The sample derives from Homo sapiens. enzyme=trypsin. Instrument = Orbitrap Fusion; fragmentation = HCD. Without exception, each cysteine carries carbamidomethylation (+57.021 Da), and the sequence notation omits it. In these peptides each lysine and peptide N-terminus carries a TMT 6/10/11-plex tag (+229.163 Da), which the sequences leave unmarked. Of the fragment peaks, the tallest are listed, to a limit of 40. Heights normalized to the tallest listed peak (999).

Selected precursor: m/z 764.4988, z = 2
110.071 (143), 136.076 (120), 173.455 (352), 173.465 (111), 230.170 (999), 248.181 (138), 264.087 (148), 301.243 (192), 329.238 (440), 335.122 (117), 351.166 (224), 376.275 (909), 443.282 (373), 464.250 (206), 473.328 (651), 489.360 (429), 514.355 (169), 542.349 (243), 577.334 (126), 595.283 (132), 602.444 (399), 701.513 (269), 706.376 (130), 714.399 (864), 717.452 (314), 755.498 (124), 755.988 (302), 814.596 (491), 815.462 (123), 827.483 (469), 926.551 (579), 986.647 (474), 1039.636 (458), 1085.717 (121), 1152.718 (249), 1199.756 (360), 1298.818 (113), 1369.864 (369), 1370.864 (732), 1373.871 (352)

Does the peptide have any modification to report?
No, none.

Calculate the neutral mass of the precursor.
Neutral mass: 1526.983 Da; formula: (m/z − 1.00728) × 2.

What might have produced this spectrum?
VNVGDIVIIK - 0.99

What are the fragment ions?
230.170  tag ion
301.243  a1
329.238  b1
376.275  y1
443.282  b2
489.360  y2
514.355  a3
542.349  b3
602.444  y3
701.513  y4
714.399  b5
755.498  parent-H2O^2
755.988  parent-NH3^2
814.596  y5
827.483  b6
926.551  b7
986.647  y7
1039.636  b8
1085.717  y8
1152.718  b9
1199.756  y9

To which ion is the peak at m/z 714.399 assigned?
Ion: b5. m/z: 714.399. Corresponds to the first 5 residues (VNVGD), charge 1+.

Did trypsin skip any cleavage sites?
There are none.